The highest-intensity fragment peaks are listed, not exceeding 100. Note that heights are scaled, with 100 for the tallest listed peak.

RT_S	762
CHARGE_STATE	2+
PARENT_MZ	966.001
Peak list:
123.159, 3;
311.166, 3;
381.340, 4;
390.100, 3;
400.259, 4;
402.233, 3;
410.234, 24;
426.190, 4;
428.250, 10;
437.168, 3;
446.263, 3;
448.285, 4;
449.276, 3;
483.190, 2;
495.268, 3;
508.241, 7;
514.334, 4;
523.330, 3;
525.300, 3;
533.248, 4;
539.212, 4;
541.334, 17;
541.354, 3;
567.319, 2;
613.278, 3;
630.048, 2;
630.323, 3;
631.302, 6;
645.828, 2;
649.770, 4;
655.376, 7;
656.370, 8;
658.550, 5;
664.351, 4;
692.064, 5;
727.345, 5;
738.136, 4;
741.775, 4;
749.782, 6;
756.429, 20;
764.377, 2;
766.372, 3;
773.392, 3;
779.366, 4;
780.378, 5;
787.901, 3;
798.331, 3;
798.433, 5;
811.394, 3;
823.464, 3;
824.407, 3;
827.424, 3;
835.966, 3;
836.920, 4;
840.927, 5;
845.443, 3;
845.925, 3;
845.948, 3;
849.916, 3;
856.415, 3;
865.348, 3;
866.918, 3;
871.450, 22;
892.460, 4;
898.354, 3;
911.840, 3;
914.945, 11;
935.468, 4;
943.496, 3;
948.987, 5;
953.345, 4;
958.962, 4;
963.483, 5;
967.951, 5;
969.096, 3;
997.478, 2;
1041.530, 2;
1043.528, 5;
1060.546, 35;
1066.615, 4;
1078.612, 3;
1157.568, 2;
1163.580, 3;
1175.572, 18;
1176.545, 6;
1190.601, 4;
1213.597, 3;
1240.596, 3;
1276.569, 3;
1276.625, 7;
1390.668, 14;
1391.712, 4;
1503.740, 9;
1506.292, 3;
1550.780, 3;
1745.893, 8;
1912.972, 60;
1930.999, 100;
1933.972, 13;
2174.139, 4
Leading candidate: [Carbamidomethyl]-LASVLNTDPALDSELTSK
Confidence: leaning
Alternatives: none close
Fragment assignments:
311.17 → b3-H2O
410.23 → b4-H2O
428.25 → b4
523.33 → b5-H2O
541.33 → b5
613.28 → PALDSE internal
655.38 → b6
664.35 → y6
756.43 → b7
779.37 → y7
836.92 → y16-NH3^2
845.44 → y16^2
845.95 → y16^2 M+1
871.45 → b8
892.46 → y8
963.48 → y9
1043.53 → y10-NH3
1060.55 → y10
1157.57 → y11-H2O
1175.57 → y11
1276.63 → y12
1390.67 → y13
1503.74 → y14
1931.00 → parent

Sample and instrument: Species: Mus musculus. Proteolytic enzyme: trypsin. What were the spectra measured on? timsTOF Pro.